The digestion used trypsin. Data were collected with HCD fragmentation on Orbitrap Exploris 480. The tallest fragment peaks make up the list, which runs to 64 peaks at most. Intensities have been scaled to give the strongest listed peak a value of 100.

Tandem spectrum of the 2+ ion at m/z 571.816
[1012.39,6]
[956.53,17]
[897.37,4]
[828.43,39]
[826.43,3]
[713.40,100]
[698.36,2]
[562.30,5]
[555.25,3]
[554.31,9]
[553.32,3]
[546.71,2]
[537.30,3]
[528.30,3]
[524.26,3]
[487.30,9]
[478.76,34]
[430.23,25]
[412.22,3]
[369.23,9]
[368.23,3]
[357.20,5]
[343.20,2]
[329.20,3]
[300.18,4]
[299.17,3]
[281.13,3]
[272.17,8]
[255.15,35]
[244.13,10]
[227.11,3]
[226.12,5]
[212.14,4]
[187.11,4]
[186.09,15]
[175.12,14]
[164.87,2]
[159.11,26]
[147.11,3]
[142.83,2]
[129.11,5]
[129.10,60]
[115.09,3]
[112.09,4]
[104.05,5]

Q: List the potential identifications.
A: SVKDPEALQR
How sure: 99%
Runners-up: none in contention

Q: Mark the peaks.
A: Imm-R-17 at 112.09; Imm-R at 129.11; a2 at 159.11; y1 at 175.12; b2 at 187.11; PE internal at 227.11; KD internal at 244.13; VKD internal at 343.20; y6^2+ at 357.20; b4-18 at 412.22; b4 at 430.23; y8^2+ at 478.76; y4 at 487.30; y9^2+ at 528.30; y6 at 713.40; y7 at 828.43; y8 at 956.53